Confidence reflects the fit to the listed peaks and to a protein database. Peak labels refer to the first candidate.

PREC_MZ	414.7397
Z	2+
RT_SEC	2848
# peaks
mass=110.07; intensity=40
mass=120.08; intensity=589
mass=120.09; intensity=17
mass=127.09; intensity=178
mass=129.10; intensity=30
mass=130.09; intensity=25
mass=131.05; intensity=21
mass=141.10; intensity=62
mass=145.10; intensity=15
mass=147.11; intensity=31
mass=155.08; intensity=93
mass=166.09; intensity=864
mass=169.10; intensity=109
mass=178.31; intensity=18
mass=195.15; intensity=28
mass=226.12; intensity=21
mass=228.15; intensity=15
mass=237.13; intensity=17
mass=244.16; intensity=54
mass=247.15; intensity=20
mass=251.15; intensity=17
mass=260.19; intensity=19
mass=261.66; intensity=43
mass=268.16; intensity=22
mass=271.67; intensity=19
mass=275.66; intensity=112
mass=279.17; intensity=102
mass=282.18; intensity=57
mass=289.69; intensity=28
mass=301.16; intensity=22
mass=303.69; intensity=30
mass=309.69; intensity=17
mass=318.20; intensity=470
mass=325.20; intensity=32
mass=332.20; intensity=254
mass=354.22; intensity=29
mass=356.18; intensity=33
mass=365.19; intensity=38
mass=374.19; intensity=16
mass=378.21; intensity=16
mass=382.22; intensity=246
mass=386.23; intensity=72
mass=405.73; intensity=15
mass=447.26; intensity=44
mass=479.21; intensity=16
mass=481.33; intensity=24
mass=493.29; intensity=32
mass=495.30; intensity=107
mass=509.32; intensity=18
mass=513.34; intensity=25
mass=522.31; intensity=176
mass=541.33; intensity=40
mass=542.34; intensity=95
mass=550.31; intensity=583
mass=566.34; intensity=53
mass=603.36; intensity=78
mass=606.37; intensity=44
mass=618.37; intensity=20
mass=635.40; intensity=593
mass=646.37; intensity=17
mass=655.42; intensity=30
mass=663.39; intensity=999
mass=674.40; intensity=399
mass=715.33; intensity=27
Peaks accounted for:
| m/z | ion |
|---|---|
| 663.39 | b7 |
| 166.09 | y1 |
| 635.40 | a7 |
| 120.08 | immonium F |
| 550.31 | b6 |
| 674.40 | y6 |
| 332.20 | b7^2 |
| 382.22 | b4 |
| 127.09 | a2 |
| 522.31 | a6 |
| 275.66 | b6^2 |
| 169.10 | int(PA) |
| 279.17 | y2 |
| 155.08 | b2 |
| 603.36 | y5 |
| 386.23 | y7^2 |
| 141.10 | int(PA-28) |
| 282.18 | int(PAL) |
| 606.37 | int(PARPAL) |
| 447.26 | y4 |
| 365.19 | b4-17 |
| 493.29 | int(PARPA) |
| 325.20 | int(PAR) |
| 354.22 | a4 |
| 226.12 | b3 |
| 646.37 | b7-17 |
| 405.73 | p-18^2 |
| 228.15 | int(AR) |
Leading candidate: GPARPALF (99%)
Modified residues: none; Mass error: -0.6 ppm; Intensity explained: 79%; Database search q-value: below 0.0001; Observed mass: 827.465 Da; Cleavage: one end was not made by the enzyme

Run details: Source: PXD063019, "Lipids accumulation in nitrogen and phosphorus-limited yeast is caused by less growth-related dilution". Organisms in this study: Yarrowia lipolytica and Rhodotorula toruloides. Conditions of this sample: strain: IFO0880; material: cells; method: label-free data-dependent acquisition, Orbitrap Fusion Lumos. Digestion was done with trypsin. The method of fragmentation was HCD.